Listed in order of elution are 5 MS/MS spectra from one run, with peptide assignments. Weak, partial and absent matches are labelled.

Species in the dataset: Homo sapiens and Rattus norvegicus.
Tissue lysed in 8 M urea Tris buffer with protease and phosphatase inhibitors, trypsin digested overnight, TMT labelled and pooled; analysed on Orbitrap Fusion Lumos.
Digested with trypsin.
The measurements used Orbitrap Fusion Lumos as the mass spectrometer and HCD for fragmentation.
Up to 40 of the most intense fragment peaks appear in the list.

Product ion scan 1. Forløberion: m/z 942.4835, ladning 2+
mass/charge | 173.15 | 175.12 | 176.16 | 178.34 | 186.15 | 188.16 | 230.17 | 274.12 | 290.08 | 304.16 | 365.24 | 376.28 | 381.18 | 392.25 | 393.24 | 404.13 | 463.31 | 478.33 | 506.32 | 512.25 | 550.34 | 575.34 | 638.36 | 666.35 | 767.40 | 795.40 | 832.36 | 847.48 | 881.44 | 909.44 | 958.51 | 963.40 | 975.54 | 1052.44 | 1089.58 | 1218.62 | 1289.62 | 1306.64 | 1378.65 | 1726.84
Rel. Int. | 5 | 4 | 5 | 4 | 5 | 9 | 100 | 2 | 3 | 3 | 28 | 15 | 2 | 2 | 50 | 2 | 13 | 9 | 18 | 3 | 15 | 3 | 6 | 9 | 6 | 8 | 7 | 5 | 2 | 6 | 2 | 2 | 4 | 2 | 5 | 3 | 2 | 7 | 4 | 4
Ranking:
1) [TMT6plex]-YIC[Carbamidomethyl]ENQD[Dehydrated]SISSK[TMT6plex]	50%
2) [TMT6plex]-YIC[Carbamidomethyl]ENQDS[Dehydrated]ISSK[TMT6plex]	40%
Protein: Albumin (ALB, P02768)
Location: 287-298
Neutral mass: 1882.952 Da
Annotation (first sequence):
m/z 376.28: y1
m/z 463.31: y2
m/z 550.34: y3
m/z 847.48: y6
m/z 975.54: y7
m/z 1089.58: y8
m/z 1218.62: y9
m/z 1378.65: y10
m/z 393.24: b1
m/z 506.32: b2
m/z 666.35: b3
m/z 795.40: b4
m/z 909.44: b5
m/z 958.51: y7-NH3
m/z 365.24: a1
m/z 478.33: a2
m/z 638.36: a3
m/z 767.40: a4
m/z 881.44: a5
m/z 274.12: int(IC[Carbamidomethyl])
m/z 290.08: int(C[Carbamidomethyl]E)
m/z 404.13: int(C[Carbamidomethyl]EN)
m/z 230.17: intact tag

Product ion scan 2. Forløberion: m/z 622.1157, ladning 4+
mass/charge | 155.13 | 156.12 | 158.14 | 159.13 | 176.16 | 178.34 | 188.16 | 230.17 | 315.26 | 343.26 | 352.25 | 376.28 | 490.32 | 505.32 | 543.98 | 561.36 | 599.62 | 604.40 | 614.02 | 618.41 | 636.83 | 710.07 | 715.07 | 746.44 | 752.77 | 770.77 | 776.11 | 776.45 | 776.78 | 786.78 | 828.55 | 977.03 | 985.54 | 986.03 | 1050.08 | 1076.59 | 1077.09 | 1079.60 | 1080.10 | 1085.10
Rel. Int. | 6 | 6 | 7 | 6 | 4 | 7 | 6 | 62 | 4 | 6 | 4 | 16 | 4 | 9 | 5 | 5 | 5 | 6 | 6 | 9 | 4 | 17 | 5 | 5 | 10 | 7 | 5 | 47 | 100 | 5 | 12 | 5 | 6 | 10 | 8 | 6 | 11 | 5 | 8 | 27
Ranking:
1) [TMT6plex]-LK[TMT6plex]EC[Carbamidomethyl]C[Carbamidomethyl]EK[TMT6plex]PLLEK[TMT6plex] with a sodium ion in place of a proton (+21.982 Da) (unlocalised)	40%
Neutral mass: 2484.434 Da
Annotation:
m/z 376.28: y1
m/z 505.32: y2
m/z 618.41: y3
m/z 828.55: y5
m/z 715.07: y11(3+)
m/z 343.26: b1
m/z 315.26: a1
m/z 230.17: intact tag

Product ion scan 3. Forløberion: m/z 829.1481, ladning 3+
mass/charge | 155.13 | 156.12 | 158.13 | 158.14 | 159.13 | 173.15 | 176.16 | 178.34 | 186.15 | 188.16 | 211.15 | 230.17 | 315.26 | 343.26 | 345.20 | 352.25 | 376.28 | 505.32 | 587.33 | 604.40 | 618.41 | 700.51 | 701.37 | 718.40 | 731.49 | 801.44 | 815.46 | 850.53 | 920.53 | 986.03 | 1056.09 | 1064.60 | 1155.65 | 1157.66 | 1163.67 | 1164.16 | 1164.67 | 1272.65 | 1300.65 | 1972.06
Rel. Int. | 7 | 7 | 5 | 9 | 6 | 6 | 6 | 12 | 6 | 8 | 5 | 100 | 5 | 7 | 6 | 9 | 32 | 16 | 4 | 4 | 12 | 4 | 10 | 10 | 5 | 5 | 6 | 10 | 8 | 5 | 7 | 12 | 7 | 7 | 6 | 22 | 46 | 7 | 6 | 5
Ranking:
1) [TMT6plex]-LK[TMT6plex]EC[Carbamidomethyl]C[Carbamidomethyl]EK[TMT6plex]PLLEK[TMT6plex], carrying a sodium ion in place of a proton (+21.982 Da) at an undetermined site	90%
Protein: Albumin (ALB, P02768)
Location: 299-310
Neutral mass: 2484.422 Da
Annotation:
m/z 376.28: y1
m/z 505.32: y2
m/z 618.41: y3
m/z 731.49: y4
m/z 343.26: b1
m/z 700.51: b2
m/z 1300.65: b6
m/z 315.26: a1
m/z 1272.65: a6
m/z 230.17: intact tag

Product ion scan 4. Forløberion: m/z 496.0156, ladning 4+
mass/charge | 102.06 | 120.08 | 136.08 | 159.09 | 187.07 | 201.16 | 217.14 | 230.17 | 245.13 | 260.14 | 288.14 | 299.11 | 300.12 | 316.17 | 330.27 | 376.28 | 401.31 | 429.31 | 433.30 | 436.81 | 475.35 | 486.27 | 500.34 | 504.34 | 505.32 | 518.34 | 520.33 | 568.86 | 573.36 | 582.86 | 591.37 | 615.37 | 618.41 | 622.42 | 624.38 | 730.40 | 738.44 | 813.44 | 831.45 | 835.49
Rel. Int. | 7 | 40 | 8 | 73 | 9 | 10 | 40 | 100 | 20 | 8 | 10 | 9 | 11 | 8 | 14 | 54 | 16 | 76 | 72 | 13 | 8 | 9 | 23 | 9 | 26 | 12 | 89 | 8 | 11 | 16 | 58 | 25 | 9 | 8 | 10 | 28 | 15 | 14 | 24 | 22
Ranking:
1) K[TMT6plex]AADDTWEPFASGK[TMT6plex]	98%
Mods: a TMT 6/10/11-plex tag on K1 and a TMT 6/10/11-plex tag on K14
Error: -1.3 ppm
Cleavages seen: 11 of 13
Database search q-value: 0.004
Protein: Transthyretin (TTR, P02766)
Location: 55-68
Neutral mass: 1980.033 Da
Annotation:
m/z 376.28: y1
m/z 433.30: y2
m/z 520.33: y3
m/z 591.37: y4
m/z 738.44: y5
m/z 835.49: y6
m/z 429.31: b2
m/z 500.34: b3
m/z 615.37: b4
m/z 730.40: b5
m/z 831.45: b6
m/z 573.36: y4-H2O
m/z 813.44: b6-H2O
m/z 330.27: a1
m/z 401.31: a2
m/z 187.07: int(AD)
m/z 217.14: int(PF-CO)
m/z 245.13: int(PF)
m/z 260.14: int(TW-CO)
m/z 288.14: int(TW)
m/z 316.17: int(PFA)
m/z 102.06: imm. E
m/z 120.08: imm. F
m/z 159.09: imm. W
m/z 230.17: intact tag

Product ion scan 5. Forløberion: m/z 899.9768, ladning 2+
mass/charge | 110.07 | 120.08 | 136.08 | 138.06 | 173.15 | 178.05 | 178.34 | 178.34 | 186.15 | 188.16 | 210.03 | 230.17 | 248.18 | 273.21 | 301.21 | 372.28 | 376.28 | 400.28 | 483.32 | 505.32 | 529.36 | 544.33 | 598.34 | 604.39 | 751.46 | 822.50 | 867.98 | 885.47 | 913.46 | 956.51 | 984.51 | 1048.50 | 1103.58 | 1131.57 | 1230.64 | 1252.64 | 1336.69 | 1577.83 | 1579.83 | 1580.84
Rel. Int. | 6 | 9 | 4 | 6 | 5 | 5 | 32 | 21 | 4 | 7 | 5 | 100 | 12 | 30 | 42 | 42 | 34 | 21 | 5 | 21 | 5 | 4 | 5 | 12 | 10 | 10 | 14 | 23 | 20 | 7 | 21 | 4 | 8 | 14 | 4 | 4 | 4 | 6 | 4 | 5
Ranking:
1) [TMT6plex]-AVM[Oxidation]D[Dehydrated]DFAAFVEK[TMT6plex]	45%
2) [TMT6plex]-AVM[Oxidation]DD[Dehydrated]FAAFVEK[TMT6plex]	45%
Protein: Albumin (ALB, P02768)
Location: 570-581
Neutral mass: 1797.939 Da
Annotation (first sequence):
m/z 376.28: y1
m/z 505.32: y2
m/z 604.39: y3
m/z 751.46: y4
m/z 822.50: y5
m/z 1252.64: y9
m/z 301.21: b1
m/z 400.28: b2
m/z 1048.50: b8
m/z 483.32: b3-CH4SO
m/z 913.46: b7-CH4SO
m/z 984.51: b8-CH4SO
m/z 1131.57: b9-CH4SO
m/z 1230.64: b10-CH4SO
m/z 273.21: a1
m/z 372.28: a2
m/z 867.98: prec-CH4SO(2+)
m/z 120.08: imm. F
m/z 230.17: intact tag